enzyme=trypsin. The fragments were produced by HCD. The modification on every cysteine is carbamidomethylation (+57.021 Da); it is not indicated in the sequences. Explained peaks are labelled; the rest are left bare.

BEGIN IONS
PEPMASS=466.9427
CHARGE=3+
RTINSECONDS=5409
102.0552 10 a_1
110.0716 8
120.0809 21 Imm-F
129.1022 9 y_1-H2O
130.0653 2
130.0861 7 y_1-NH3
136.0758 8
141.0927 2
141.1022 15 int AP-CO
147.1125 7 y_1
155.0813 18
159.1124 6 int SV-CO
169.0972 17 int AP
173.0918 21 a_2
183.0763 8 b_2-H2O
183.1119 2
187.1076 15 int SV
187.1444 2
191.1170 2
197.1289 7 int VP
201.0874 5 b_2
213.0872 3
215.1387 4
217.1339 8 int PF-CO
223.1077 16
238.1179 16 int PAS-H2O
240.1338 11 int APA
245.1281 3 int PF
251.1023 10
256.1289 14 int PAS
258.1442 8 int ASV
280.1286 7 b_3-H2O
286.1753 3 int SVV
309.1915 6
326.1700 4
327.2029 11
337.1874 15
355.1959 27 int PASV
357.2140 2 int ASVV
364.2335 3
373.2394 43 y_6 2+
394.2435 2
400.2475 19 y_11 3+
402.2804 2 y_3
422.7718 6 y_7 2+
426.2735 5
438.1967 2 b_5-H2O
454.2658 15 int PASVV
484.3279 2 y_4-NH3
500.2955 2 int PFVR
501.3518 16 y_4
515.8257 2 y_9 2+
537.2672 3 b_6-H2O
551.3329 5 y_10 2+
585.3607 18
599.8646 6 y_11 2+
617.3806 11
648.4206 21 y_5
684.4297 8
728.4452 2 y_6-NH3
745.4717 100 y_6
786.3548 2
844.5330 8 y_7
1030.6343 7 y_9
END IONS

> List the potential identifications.
EAPASVVPFVRVK
Match confidence: 0.99